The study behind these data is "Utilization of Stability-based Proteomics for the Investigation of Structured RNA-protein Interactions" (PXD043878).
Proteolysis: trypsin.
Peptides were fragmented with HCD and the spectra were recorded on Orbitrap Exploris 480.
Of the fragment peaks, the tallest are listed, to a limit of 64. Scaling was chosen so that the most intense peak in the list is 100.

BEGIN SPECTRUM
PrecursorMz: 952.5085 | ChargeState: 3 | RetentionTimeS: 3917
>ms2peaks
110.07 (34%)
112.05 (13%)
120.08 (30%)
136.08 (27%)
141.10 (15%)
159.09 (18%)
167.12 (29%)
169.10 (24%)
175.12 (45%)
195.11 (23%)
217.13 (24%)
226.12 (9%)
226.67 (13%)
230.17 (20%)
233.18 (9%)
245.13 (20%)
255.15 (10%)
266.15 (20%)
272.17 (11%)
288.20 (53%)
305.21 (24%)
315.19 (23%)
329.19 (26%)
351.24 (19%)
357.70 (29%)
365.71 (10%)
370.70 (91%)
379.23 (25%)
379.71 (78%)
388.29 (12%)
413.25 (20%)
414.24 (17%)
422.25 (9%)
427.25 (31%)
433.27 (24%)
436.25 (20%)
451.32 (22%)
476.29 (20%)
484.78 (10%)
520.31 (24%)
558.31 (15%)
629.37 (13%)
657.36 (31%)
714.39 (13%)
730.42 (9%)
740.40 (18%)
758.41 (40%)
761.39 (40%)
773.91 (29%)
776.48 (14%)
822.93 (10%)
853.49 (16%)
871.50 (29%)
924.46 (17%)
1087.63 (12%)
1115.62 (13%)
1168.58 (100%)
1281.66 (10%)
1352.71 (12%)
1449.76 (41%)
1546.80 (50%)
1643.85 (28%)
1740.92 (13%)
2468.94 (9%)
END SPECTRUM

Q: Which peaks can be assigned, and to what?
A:
  1168.58 y10
  370.70 b4-H2O 2+
  379.71 b4 2+
  1546.80 y14
  175.12 y1
  1449.76 y13
  761.39 y7
  758.41 b4
  110.07 immonium H
  427.25 b5-H2O 2+
  657.36 b3
  120.08 immonium F
  773.91 y14 2+
  167.12 internal-PP-CO
  871.50 b5
  1643.85 y15
  136.08 immonium Y
  329.19 b3 2+
  379.23 internal-PPAL
  433.27 b1
  520.31 b2
  169.10 internal-PA
  305.21 tag ion
  195.11 internal-PP
  245.13 y4-NH3 2+
  476.29 internal-PPPAL
  266.15 internal-PPA
  436.25 b5 2+
  740.40 b4-H2O
  924.46 y8
  853.49 b5-H2O
  141.10 internal-PA-CO
  558.31 b7 2+
  1115.62 b7
  629.37 a3
  1740.92 y16
  1087.63 a7
  1352.71 y12
  272.17 y2
  484.78 b6 2+
  1281.66 y11
  255.15 y2-NH3
  730.42 a4

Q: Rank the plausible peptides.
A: [TMTpro]-QSHTLPFPPPPALPFYPASAYPR 0.99

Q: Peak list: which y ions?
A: y1, y2, y7, y8, y10, y11, y12, y13, y14, y15 and y16.

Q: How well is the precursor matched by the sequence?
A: Compared with the calculated m/z (952.5116), the error amounts to -3.3 ppm.

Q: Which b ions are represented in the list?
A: b1, b2, b3, b4, b5, b6 and b7.

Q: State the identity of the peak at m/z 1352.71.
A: That's y12 at m/z 1352.71, in other words the last 12 residues (ALPFYPASAYPR), charge 1+.